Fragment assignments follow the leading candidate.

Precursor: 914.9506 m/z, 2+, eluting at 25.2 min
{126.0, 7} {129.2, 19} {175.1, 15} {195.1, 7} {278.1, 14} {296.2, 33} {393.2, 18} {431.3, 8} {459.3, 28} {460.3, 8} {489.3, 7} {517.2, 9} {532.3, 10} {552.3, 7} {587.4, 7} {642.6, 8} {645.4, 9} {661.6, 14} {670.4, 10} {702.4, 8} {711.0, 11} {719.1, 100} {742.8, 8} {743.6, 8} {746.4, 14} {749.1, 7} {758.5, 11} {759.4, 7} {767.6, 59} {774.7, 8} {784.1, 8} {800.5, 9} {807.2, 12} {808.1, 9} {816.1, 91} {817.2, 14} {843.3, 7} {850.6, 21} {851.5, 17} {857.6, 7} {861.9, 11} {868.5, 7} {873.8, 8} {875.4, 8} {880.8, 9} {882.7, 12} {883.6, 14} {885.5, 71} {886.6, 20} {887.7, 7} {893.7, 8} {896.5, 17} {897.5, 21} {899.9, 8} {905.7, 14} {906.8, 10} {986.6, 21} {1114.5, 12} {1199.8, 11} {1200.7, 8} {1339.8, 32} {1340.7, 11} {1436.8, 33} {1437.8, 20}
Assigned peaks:
ion	m/z
y1	175.1
y3	431.3
y4	532.3
y7	885.5
y8	986.6
y9	1114.5
y11	1339.8
y11²⁺	670.4
y12	1436.8
y12²⁺	719.1
y13²⁺	767.6
y14²⁺	816.1
b3	296.2
b4	393.2
b6	587.4
y7-NH3	868.5
y11-H2O²⁺	661.6
y13-H2O²⁺	758.5
y15-H2O²⁺	850.6
b3-H2O	278.1
y7 13C	886.6
y11 13C	1340.7
y12 13C	1437.8
Matches:
* [Gln->pyro-Glu]-QSPPPPQQTPQQTQQR (99%)
Formula: C77H121N25O27
Calculated mass: 1827.8864 Da
Mass error: +0.1 ppm
Bonds covered: 11 of 15
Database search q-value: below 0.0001
From protein: Emp24/gp25L/p24 family protein (TGME49_310750, A0A125YIQ0)
Location: 269-284
Residues the ladder does not order: Q1-S2, P10-Q12

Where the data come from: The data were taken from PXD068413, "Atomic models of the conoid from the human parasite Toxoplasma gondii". Source organism: Toxoplasma gondii. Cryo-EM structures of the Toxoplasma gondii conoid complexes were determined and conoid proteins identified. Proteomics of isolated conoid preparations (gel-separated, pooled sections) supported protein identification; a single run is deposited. Proteolysis: trypsin. Instrument used: Orbitrap Eclipse. Expect fragment mass errors of up to 0.5 m/z.